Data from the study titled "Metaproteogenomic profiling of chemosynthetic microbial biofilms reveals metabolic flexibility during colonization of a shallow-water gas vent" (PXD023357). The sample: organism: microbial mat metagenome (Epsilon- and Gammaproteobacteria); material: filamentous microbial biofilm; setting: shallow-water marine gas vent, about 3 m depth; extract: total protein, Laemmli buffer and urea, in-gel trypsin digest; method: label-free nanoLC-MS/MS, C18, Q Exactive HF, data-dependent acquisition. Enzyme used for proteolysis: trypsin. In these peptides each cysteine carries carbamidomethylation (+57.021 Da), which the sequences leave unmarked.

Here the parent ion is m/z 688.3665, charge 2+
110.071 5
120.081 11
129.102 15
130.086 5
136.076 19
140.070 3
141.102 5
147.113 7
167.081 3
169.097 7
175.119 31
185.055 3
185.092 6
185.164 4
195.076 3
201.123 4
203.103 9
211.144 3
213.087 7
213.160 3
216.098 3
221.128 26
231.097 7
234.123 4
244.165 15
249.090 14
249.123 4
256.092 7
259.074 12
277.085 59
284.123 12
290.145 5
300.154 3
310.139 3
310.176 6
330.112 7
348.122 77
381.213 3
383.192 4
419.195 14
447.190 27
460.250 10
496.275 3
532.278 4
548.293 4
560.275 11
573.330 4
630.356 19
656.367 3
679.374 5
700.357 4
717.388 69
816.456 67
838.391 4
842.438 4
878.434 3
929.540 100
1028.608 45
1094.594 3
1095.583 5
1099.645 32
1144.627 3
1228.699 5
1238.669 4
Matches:
- M(ox)EAVLVSGIAVDR	confident
Molecular formula: C58H102N16O20S | Monoisotopic mass: 1374.7177 Da | Matched intensity: 74% | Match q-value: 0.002 | Residues whose order the peaks leave open: M1-E2, A10-V11
Annotation:
ion	m/z
y1	175.119
internal VL-CO	185.164
b2-CH4SO	213.087
internal VL	213.160
a2	249.090
b2-H2O	259.074
b2	277.085
b3-CH4SO	284.123
y2	290.145
internal EAV	300.154
b3-H2O	330.112
b3	348.122
b4-CH4SO	383.192
a4	419.195
b4	447.190
y4	460.250
b5-CH4SO	496.275
a5	532.278
b5	560.275
y5	573.330
y6	630.356
parent-CH4SO²⁺	656.367
y7-NH3	700.357
y7	717.388
y8	816.456
y9	929.540
y10	1028.608
y11	1099.645